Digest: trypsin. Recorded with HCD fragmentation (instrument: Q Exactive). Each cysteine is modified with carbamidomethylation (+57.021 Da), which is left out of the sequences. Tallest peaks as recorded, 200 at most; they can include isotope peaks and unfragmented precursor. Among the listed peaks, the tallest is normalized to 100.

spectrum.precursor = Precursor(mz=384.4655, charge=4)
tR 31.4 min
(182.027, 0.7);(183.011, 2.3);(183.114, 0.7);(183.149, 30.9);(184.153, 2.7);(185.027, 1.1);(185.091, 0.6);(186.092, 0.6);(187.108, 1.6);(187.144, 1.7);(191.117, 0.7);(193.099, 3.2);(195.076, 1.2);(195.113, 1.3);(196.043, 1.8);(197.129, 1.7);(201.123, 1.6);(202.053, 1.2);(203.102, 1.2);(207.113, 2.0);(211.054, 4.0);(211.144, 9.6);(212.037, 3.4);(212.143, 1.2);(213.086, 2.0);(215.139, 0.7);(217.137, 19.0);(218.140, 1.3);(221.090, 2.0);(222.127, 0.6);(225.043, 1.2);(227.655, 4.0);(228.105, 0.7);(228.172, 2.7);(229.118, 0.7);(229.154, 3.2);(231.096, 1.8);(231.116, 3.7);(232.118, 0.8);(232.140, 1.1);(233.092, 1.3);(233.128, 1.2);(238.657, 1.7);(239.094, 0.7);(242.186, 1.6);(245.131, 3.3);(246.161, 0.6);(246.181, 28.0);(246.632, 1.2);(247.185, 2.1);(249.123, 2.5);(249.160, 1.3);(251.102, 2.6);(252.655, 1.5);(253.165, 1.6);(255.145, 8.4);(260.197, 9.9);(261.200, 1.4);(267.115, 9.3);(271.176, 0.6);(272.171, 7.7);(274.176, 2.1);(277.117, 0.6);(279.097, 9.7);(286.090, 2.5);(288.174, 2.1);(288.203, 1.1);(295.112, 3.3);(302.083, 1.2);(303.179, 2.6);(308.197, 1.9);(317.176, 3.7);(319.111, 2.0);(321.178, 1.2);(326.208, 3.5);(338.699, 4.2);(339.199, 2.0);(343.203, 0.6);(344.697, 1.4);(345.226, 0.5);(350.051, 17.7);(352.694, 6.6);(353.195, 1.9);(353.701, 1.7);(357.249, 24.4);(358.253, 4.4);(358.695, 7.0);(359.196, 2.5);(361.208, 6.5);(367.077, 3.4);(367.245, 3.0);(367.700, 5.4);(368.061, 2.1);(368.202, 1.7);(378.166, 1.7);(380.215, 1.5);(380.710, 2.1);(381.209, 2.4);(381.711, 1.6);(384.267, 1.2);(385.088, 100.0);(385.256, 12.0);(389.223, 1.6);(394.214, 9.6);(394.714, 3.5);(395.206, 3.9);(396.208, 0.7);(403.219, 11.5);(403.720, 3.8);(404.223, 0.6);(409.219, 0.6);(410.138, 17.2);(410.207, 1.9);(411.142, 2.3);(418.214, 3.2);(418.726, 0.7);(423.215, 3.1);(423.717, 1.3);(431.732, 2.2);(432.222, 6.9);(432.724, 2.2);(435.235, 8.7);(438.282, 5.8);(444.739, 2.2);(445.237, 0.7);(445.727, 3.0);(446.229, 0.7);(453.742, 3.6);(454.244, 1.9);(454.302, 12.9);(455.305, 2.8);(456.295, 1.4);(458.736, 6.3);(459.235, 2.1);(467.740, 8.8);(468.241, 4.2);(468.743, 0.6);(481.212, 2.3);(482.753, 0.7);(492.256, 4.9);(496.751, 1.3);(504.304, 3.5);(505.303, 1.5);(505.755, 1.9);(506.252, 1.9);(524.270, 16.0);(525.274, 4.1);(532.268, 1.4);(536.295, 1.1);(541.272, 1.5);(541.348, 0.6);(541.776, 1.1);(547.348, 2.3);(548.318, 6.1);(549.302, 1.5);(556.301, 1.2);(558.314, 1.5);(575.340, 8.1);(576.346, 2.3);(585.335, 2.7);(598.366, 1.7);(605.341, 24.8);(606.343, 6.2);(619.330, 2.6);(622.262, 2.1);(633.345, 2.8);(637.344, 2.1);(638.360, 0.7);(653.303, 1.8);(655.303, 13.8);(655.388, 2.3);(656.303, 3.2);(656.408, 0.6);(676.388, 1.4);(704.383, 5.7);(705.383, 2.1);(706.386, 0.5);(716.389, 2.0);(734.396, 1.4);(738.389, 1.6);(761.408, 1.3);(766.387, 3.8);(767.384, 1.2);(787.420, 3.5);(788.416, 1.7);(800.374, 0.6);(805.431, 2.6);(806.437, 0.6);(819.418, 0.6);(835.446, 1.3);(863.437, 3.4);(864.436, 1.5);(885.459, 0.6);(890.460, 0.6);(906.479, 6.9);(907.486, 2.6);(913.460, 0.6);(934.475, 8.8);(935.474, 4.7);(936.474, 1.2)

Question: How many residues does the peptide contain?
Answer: 13 residues.

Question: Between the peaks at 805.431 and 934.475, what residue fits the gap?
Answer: A gap of 129.044 fits glutamate (E), residue mass 129.043.

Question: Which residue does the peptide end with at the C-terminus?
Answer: Lysine (K).

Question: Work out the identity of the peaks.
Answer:
| m/z | ion |
|---|---|
| 357.249 | y3 |
| 454.302 | y4 |
| 403.219 | b7^2 |
| 260.197 | y2 |
| 394.214 | b7-H2O^2 |
| 467.740 | b8^2 |
| 934.475 | b8 |
| 575.340 | b5 |
| 906.479 | a8 |
| 352.694 | b6^2 |
| 458.736 | b8-H2O^2 |
| 438.282 | b4 |
| 704.383 | b6 |
| 935.474 | b8 isotope |
| 358.253 | y3 isotope |
| 468.241 | b8^2 isotope |
| 227.655 | y4^2 |
| 403.720 | b7^2 isotope |
| 504.304 | int PIRH |
| 787.420 | b7-H2O |
| 394.714 | b7-H2O^2 isotope |
| 367.245 | int PIR |
| 633.345 | int PIRHE |
| 455.305 | y4 isotope |
| 907.486 | a8 isotope |
| 805.431 | b7 |
| 547.348 | a5 |
| 576.346 | b5 isotope |
| 705.383 | b6 isotope |
| 459.235 | b8-H2O^2 isotope |
| 288.174 | b5^2 |
| 353.195 | b6^2 isotope |
| 308.197 | int PPI |
| 378.166 | int TEF |
| 242.186 | y2-H2O |
| 541.272 | b9^2 |
| 505.303 | int PIRH isotope |
| 558.314 | b5-NH3 |
| 532.268 | b9-H2O^2 |
| 734.396 | int PIRHET |
| 261.200 | y2 isotope |
| 676.388 | a6 |
| 936.474 | b8 2nd isotope |
| 541.776 | b9^2 isotope |
| 536.295 | int IRHE |
| 468.743 | b8^2 2nd isotope |
| 404.223 | b7^2 2nd isotope |
| 806.437 | b7 isotope |
| 706.386 | b6 2nd isotope |

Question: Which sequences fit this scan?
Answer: APIRHETEFPPIK (near certain, 99%)